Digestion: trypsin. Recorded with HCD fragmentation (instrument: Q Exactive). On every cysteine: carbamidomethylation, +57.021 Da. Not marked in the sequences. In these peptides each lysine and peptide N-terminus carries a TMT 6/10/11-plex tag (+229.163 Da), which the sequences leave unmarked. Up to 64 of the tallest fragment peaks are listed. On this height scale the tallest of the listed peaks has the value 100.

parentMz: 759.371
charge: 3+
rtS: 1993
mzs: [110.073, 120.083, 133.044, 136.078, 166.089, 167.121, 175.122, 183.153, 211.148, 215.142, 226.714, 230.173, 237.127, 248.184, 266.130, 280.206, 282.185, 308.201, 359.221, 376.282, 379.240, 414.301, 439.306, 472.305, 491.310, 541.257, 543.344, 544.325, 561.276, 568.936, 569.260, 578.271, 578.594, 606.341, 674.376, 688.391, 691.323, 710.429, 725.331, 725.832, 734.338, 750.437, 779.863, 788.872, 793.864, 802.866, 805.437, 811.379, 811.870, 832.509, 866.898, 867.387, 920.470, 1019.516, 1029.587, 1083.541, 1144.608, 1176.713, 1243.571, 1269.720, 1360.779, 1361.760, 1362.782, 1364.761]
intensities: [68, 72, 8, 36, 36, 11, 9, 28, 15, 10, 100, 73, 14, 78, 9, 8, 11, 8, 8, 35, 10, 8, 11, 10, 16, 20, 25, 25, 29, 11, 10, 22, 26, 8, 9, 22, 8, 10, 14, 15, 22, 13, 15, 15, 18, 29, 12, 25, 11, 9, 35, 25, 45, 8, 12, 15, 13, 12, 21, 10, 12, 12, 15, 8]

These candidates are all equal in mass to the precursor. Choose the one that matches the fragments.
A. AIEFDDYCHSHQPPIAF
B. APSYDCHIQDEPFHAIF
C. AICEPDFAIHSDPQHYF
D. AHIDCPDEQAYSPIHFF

A. A count of matched b and y ions gives 14 for A, 1 for B, 3 for C and 2 for D.

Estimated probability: 99%
Labelled peaks:
166.089,y(1)
237.127,y(2)
544.325,y(5)
793.864,y(13)^2
867.387,y(14)^2
578.594,y(14)^3
414.301,b(2)
543.344,b(3)
805.437,b(5)
920.470,b(6)
1083.541,b(7)
1243.571,b(8)
734.338,b(10)^2
802.866,b(11)^2
866.898,b(12)^2
725.331,b(10)-18^2
282.185,PIA internal
308.201,PPI internal
379.240,PPIA internal
110.073,immonium H
120.083,immonium F
133.044,immonium C(cam)
136.078,immonium Y
230.173,cleaved tag
725.832,b(10)-18^2+i